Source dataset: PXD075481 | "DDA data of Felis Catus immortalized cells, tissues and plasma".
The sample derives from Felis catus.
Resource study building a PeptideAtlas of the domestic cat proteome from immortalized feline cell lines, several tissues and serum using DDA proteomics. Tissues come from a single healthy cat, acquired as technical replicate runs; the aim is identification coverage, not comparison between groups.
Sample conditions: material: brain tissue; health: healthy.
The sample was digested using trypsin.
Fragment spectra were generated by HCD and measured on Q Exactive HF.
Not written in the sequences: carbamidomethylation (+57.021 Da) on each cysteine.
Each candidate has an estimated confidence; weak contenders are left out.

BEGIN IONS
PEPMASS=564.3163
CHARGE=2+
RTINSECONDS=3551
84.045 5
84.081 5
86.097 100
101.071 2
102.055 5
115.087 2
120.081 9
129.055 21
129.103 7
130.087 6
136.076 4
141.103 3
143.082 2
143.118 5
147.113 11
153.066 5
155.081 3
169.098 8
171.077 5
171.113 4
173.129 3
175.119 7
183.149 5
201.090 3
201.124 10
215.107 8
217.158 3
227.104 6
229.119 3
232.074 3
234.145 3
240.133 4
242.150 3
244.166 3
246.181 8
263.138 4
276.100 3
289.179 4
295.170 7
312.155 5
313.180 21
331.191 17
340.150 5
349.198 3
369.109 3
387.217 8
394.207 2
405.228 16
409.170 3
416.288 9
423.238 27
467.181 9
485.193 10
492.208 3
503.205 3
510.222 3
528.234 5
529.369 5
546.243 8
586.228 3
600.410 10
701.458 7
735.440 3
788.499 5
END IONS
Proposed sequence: (pyro)-QDLSTALGLVK (0.99)
Modified residues: cyclisation to pyroglutamate on the N-terminus | Calculated monoisotopic mass: 1126.6234 Da | Intensity explained: 42% | Bond coverage: 7 of 10 | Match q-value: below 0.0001 | Taxon: Felis catus | Neutral mass: 1126.618 Da
Marked peaks:
ion	m/z
y1	147.113
y2	246.181
y4	416.288
y5	529.369
y6	600.410
y7	701.458
y8	788.499
b3	340.150
b5	528.234
y1-H2O	129.103
y1-NH3	130.087
b4-H2O	409.170
b5-H2O	510.222
a1	84.045
a3	312.155
internal-ALG	242.150
immonium K-NH3	84.081
immonium L/I	86.097
immonium Q	101.071